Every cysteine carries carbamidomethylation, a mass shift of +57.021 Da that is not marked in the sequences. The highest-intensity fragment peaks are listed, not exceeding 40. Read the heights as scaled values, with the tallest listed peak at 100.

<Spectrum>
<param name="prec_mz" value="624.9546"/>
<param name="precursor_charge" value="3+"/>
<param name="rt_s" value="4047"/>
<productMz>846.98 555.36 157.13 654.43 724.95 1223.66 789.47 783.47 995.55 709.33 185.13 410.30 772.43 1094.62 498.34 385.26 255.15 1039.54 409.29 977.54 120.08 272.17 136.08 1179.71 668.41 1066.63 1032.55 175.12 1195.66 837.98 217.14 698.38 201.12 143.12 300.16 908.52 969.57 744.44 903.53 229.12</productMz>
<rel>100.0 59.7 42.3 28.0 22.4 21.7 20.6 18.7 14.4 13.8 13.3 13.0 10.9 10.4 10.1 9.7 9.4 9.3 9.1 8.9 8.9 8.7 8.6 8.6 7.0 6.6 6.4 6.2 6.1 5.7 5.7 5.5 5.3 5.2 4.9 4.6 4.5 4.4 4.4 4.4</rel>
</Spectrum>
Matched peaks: 175.12 y1 +R, 709.33 y6, 217.14 a2, 136.08 immonium Y
Ranking:
1. MLSMPMICTVGYEANR	low, 60%
Observed mass: 1871.842 Da

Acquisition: Proteolysis: trypsin. The peptide ions were fragmented by HCD; the mass spectrometer was Orbitrap Exploris 480.